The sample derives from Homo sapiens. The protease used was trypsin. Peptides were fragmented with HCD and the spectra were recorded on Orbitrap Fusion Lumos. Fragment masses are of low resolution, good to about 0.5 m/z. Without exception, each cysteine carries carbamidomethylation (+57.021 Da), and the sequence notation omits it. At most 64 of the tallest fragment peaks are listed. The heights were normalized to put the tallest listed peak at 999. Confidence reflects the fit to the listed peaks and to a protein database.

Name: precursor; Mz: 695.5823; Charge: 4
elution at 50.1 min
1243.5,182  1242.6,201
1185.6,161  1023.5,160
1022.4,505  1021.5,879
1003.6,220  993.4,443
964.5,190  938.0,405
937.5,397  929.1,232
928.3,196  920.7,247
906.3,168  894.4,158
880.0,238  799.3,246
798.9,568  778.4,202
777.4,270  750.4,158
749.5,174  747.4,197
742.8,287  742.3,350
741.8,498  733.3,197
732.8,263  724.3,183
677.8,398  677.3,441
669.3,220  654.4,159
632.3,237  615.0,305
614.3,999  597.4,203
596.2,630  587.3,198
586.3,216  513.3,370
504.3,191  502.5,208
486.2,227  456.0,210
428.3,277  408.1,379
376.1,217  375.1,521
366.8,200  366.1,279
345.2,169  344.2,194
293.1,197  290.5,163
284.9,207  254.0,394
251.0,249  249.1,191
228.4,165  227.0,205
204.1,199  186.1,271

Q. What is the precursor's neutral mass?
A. 2778.300 Da, calculated as (m/z − 1.00728) × 4.

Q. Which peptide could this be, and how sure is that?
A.
- NRGQGTYEDYLEGFRVFDKEGNGK: 0.99

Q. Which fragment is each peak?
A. 614.3 b6 | 1021.5 b9 | 596.2 b6-H2O or b15³⁺ | 375.1 y4 | 1022.4 b9 isotope | 741.8 y13²⁺ | 993.4 y9 | 677.3 y12²⁺ | 937.5 y16²⁺ | 513.3 b5 | 428.3 a4 | 186.1 y2-H2O | 777.4 b7 | 880.0 y15²⁺ | 632.3 y6 | 586.3 a6 | 204.1 y2 | 747.4 y7 | 504.3 y5 | 906.3 b8 | 894.4 y8 or b15²⁺

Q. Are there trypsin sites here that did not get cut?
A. missed=3; after R2, R15 and K19.

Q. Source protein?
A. Myosin light chain 6B (MYL6B, P14649), residues 137 to 160.

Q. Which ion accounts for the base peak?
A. The ion at m/z 614.3 is b6, corresponding to the first 6 residues (NRGQGT), charge 1+.

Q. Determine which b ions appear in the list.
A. b5, b6, b7, b8 and b9.